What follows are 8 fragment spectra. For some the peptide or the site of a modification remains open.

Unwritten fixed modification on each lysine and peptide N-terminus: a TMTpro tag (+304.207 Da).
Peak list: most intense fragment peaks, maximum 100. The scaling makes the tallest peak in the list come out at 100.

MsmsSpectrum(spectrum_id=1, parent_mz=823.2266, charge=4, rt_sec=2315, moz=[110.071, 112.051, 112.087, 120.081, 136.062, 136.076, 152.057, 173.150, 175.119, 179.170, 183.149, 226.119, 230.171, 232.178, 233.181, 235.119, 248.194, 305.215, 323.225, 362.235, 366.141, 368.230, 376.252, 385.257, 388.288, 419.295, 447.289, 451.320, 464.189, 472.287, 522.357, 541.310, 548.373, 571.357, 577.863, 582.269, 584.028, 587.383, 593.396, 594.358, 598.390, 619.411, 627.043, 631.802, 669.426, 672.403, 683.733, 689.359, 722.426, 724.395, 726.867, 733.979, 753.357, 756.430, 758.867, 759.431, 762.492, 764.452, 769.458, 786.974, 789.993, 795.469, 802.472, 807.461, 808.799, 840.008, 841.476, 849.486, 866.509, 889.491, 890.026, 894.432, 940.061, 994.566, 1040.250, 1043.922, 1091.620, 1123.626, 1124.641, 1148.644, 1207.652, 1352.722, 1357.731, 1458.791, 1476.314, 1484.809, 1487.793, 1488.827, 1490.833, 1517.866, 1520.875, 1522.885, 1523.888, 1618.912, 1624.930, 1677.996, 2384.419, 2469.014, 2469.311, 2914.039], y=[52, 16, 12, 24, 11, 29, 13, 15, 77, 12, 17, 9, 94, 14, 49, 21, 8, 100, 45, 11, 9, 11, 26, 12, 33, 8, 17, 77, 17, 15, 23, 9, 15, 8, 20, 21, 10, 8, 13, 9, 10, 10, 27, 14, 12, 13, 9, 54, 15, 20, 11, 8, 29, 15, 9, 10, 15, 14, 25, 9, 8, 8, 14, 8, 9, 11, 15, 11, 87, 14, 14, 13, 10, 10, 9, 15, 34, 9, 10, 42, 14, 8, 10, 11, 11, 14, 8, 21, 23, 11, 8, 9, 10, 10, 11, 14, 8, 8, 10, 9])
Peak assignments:
305.215  intact tag
866.509  y8
175.119  y1
1148.644  y11
1091.620  y10
376.252  b1
769.458  y7
120.081  F immonium
577.863  b5^2
447.289  b2
756.430  b8^2
472.287  y4
1677.996  y13
890.026  y14^2
672.403  y6
385.257  y3
112.087  R-NH3 immonium
849.486  y8-NH3
368.230  y3-NH3
994.566  y9
808.799  b14^3
594.358  b3
571.357  y5
419.295  a2
587.383  PKG internal
Possible sequences:
  AAFQKQNDTPKGPQPPTVSPIR	high
Mods: only the fixed ones
Theoretical neutral mass: 3288.8764 Da
Protein: 28S rRNA (cytosine(4447)-C(5))-methyltransferase (NOP2, P46087)
Taxon: Homo sapiens
Measured neutral mass: 3288.877 Da
Order not shown by the fragments: Q4-K5, Q6-D8, P10-K11, P20-I21

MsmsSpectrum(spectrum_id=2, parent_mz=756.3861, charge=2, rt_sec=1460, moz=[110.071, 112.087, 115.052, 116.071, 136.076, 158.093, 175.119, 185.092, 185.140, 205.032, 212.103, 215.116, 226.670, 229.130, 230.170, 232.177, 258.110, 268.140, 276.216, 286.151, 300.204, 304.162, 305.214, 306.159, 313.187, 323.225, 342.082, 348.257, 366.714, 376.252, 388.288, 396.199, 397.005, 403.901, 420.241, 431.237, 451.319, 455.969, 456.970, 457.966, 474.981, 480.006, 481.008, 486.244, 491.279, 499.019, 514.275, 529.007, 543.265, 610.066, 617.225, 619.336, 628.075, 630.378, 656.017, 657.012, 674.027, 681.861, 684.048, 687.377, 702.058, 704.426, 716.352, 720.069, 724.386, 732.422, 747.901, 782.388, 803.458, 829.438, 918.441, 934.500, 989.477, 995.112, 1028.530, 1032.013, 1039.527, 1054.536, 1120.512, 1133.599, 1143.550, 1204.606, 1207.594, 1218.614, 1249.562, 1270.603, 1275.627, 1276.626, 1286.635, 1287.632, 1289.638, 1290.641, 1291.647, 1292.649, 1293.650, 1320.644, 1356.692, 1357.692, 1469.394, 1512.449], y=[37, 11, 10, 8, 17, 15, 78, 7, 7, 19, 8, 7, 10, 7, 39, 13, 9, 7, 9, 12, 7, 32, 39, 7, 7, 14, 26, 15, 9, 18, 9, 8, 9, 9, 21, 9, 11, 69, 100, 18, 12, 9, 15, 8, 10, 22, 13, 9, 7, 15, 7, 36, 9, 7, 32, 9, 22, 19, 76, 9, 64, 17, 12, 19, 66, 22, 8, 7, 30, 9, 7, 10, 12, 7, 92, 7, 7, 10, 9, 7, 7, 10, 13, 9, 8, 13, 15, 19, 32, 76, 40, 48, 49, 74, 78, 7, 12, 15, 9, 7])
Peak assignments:
1028.530  y9-CH4SO
175.119  y1
724.386  parent-CH4SO^2
305.214  intact tag
619.336  b3
803.458  b5
732.422  b4
420.241  b1
704.426  a4
158.093  y1-NH3
514.275  y4-CH4SO
286.151  y2-NH3
716.352  y6-CH4SO
112.087  R-NH3 immonium
491.279  b2
934.500  b6
431.237  y3
829.438  y7-CH4SO
Possible sequences:
  DAQIAMM(ox)QQR	medium
  DAQIAM(ox)MQQR	very low
Protein: Nuclear mitotic apparatus protein 1 (NUMA1, Q14980)
Taxon: Homo sapiens
Measured neutral mass: 1510.758 Da

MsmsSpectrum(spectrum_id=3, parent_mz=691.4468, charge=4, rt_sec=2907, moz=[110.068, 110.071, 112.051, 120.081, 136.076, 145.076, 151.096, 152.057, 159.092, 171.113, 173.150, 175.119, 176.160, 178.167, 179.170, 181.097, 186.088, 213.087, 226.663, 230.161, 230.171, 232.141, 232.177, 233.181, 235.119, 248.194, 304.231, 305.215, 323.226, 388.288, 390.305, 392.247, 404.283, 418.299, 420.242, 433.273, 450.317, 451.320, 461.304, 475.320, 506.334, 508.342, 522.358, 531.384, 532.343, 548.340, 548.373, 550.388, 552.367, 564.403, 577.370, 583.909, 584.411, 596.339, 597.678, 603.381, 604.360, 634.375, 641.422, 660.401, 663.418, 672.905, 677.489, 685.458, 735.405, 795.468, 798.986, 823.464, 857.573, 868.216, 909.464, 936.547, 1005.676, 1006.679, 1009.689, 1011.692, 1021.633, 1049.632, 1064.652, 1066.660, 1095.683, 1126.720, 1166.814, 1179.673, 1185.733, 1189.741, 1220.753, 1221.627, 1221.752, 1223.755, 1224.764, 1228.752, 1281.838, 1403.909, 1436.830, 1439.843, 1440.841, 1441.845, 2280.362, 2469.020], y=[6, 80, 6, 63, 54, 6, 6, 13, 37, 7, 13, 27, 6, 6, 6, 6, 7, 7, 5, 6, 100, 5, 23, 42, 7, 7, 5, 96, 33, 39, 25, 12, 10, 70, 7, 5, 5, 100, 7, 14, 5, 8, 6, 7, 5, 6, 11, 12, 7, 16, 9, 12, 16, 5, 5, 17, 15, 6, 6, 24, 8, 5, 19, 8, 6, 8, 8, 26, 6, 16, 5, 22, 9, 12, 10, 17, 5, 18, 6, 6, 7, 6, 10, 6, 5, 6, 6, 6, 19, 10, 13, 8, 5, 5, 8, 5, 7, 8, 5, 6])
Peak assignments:
451.320  y1
305.215  intact tag
418.299  b1
136.076  Y immonium
823.464  b5
390.305  a1
660.401  b4
936.547  b6
677.489  y3
1049.632  b7
603.381  b3
564.403  y2
584.411  y5^2 13C
475.320  b2
583.909  y5^2
1166.814  y5
795.468  a5
798.986  b9^2
641.422  y6^2
857.573  y7^2
1021.633  a7
1281.838  y6
Possible sequences:
  IGQGYLIKDGKLIK	high
Mods: only the fixed ones
Theoretical neutral mass: 2761.7576 Da
Protein: Large ribosomal subunit protein uL3 (RPL3, P39023)
Taxon: Homo sapiens
Measured neutral mass: 2761.758 Da
Order not shown by the fragments: G10-K11

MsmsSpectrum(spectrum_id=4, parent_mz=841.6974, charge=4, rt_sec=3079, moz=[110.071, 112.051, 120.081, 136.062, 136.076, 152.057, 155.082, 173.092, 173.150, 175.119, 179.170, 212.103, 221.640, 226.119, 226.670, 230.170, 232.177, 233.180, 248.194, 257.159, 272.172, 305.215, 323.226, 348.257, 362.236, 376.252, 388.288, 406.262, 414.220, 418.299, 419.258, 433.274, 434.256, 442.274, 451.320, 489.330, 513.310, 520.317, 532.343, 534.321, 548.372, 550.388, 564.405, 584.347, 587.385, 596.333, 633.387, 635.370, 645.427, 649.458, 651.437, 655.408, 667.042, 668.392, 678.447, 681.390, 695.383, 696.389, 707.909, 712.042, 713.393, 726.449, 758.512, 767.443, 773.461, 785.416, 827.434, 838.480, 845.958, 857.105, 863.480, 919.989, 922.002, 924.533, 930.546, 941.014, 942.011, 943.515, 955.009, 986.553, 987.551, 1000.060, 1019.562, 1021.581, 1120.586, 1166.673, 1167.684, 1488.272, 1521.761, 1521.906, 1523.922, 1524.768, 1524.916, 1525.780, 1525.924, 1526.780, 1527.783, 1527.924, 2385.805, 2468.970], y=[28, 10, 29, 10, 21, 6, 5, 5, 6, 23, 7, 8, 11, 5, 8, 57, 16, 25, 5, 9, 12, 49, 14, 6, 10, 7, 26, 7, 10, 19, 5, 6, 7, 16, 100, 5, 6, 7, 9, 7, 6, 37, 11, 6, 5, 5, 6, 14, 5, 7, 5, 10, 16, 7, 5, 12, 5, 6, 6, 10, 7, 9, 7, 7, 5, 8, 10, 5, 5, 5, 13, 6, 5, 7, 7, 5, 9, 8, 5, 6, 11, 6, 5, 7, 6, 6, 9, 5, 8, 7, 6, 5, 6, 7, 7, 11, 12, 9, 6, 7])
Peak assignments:
451.320  y1
305.215  intact tag
550.388  y2
635.370  b3
863.480  b5
534.321  b2
406.262  b1
1120.586  b7
678.447  y3
Possible sequences:
  TQTLDQENQQLQDQLRDAQQQVK	fairly high
Mods: only the fixed ones
Theoretical neutral mass: 3362.7676 Da
Protein: Kinesin-like protein KIFC1 (KIFC1, Q9BW19)
Taxon: Homo sapiens
Measured neutral mass: 3362.760 Da
Order not shown by the fragments: L4-D5, Q6-E7, N8-Q20

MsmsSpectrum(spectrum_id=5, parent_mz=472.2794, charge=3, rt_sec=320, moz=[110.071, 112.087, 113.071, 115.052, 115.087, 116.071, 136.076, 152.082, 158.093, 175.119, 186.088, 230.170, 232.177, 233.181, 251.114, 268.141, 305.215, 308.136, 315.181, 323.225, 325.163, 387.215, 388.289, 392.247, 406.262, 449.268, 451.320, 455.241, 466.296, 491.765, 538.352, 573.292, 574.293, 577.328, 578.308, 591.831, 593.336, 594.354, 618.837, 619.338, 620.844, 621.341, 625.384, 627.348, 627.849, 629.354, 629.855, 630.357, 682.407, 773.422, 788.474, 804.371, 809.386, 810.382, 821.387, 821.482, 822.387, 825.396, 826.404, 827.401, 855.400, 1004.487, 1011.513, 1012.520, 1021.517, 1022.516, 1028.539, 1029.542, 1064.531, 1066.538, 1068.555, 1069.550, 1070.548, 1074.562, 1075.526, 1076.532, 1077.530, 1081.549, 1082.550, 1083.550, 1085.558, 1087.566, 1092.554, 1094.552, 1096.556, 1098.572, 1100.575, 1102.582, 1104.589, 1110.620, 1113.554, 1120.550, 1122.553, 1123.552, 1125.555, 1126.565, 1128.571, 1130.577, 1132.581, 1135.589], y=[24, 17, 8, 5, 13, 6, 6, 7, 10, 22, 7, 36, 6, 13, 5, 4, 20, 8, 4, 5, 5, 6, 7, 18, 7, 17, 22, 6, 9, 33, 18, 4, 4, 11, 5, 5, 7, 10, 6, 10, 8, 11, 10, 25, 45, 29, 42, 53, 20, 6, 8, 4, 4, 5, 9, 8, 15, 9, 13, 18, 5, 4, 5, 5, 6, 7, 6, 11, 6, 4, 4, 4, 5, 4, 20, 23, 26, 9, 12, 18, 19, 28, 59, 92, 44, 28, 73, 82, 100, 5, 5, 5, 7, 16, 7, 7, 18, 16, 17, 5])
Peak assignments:
451.320  y1
682.407  y4
305.215  intact tag
538.352  y2
392.247  b1
449.268  b2
112.087  R-NH3 immonium
577.328  b3
625.384  y3
821.482  y5-NH3
773.422  b5-NH3
387.215  b5-NH3^2
Possible sequences:
  SGQRGSSK	fairly high
Mods: only the fixed ones
Theoretical neutral mass: 1413.8185 Da
Protein: Heterogeneous nuclear ribonucleoproteins C1/C2 (HNRNPC, P07910)
Taxon: Homo sapiens
Measured neutral mass: 1413.816 Da
Order not shown by the fragments: none

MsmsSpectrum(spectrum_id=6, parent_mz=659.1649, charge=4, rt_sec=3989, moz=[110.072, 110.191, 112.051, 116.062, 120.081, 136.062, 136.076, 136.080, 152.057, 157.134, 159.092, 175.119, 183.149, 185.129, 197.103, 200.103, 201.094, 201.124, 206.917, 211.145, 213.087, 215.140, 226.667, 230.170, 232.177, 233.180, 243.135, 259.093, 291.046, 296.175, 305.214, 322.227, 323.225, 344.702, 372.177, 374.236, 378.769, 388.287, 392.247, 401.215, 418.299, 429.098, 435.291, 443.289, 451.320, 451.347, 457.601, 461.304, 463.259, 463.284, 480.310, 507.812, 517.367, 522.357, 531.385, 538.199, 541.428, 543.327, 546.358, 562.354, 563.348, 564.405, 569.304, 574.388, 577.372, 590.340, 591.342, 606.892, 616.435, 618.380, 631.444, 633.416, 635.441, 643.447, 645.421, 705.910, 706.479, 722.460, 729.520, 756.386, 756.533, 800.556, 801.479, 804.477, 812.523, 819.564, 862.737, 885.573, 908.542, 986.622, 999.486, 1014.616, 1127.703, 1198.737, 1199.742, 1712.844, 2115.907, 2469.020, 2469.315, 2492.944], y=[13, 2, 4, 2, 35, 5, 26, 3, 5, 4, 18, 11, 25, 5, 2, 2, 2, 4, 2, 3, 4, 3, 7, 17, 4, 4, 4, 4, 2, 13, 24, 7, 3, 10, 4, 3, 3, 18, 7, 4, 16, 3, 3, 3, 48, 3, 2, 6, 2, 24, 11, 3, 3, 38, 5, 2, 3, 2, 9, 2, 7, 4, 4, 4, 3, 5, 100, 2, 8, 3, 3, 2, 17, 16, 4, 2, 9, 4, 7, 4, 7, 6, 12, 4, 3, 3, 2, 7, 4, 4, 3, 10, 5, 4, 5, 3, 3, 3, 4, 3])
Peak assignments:
591.342  b3
451.320  y1
522.357  y2
463.284  b2
305.214  intact tag
635.441  y3
643.447  PLK internal
801.479  b5
1014.616  PLKIEE internal
706.479  y4
756.533  LPLK internal
563.348  a3
885.573  PLKIE internal
392.247  b1
722.460  b8^2
372.177  IEE internal
804.477  KIEE internal
819.564  y5
435.291  a2
Possible sequences:
  SAQPLPLKIEELALAK	high
Mods: only the fixed ones
Theoretical neutral mass: 2632.6349 Da
Protein: Apoptotic chromatin condensation inducer in the nucleus (ACIN1, Q9UKV3)
Taxon: Homo sapiens
Measured neutral mass: 2632.630 Da
Order not shown by the fragments: P4-L5, P6-K8, I9-E11

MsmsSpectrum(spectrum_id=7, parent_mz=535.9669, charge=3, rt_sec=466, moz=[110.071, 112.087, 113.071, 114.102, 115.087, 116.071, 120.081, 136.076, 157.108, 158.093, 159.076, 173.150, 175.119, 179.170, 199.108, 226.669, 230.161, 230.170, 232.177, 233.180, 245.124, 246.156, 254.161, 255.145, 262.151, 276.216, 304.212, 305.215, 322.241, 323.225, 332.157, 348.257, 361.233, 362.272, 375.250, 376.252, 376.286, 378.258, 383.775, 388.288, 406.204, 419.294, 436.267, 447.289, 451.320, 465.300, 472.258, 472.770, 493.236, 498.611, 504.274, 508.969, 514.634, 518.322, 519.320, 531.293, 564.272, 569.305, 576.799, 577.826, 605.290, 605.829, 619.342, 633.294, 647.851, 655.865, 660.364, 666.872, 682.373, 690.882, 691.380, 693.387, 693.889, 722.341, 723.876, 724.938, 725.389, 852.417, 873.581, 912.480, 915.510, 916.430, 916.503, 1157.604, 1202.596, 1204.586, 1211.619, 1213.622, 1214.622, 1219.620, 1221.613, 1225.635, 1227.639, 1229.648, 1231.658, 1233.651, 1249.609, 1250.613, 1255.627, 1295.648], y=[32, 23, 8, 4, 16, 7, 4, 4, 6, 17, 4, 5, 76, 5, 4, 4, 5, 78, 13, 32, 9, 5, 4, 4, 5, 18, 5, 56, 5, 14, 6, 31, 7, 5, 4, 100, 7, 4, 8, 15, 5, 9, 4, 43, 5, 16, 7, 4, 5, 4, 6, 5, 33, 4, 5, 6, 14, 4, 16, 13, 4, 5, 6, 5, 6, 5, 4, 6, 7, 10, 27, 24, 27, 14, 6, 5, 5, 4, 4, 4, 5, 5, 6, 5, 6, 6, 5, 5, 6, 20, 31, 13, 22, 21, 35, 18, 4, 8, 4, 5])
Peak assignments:
175.119  y1
305.215  intact tag
514.634  parent-CH4SO^3
112.087  R-NH3 immonium
158.093  y1-NH3
564.272  y6
722.341  y8
577.826  y9^2
245.124  y2-NH3
157.108  y1-H2O
332.157  y3-NH3
493.236  y5
262.151  y2
406.204  y4
Possible sequences:
  M(ox)KGTASGSSR	fairly high
Mods: oxidation on M1
Theoretical neutral mass: 1604.8801 Da
Protein: Transcription initiation factor TFIID subunit 10 (TAF10, Q12962)
Taxon: Homo sapiens
Measured neutral mass: 1604.879 Da
Order not shown by the fragments: G3-T4, G7-S8

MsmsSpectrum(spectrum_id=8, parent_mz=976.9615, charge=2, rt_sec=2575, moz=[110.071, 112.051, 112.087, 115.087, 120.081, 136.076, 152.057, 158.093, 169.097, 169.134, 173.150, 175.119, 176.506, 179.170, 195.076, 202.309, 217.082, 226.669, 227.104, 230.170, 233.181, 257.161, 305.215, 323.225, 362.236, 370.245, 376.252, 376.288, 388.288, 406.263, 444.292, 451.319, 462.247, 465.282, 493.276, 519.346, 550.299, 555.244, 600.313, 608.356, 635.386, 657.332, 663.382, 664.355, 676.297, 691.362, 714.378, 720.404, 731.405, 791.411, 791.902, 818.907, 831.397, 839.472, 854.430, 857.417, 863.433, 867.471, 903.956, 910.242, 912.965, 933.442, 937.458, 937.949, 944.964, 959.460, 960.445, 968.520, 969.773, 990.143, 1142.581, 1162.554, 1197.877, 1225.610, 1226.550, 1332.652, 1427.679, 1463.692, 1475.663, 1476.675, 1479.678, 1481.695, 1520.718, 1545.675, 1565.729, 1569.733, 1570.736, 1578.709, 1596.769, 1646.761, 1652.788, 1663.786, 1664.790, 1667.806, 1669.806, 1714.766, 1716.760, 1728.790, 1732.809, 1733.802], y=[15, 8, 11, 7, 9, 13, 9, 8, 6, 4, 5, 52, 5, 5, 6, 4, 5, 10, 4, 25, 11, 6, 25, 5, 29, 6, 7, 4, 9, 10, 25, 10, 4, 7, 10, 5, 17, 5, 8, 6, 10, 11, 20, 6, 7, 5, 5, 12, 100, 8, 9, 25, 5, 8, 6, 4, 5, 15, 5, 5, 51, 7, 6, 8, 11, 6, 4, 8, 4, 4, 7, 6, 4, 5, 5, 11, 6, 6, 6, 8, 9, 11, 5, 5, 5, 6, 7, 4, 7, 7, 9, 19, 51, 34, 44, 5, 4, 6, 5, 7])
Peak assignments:
362.236  b1
305.215  intact tag
663.382  b4
550.299  b3
867.471  b6
720.404  b5
112.087  R-NH3 immonium
944.964  parent-CH4SO^2
635.386  a4
493.276  b2
120.081  F immonium
600.313  y6-CH4SO
968.520  b7
839.472  a6
1142.581  b9
465.282  a2
1226.550  y12-CH4SO
Possible sequences:
  GMGLGFTSSM(ox)RGM(ox)DAV	fairly high
Mods: oxidation on M10 and oxidation on M13
Theoretical neutral mass: 1951.9126 Da
Protein: Arginine/serine-rich coiled-coil protein 2 (RSRC2, Q7L4I2)
Taxon: Homo sapiens
Measured neutral mass: 1951.908 Da
Order not shown by the fragments: M10-V16

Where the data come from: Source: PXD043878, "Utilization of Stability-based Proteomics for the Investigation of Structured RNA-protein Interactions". The sample was obtained from Homo sapiens. Recorded for this sample: strain: LNCaP; material: nuclear lysate. Proteins were proteolysed with trypsin. Instrument: Orbitrap Exploris 480; fragmentation: HCD.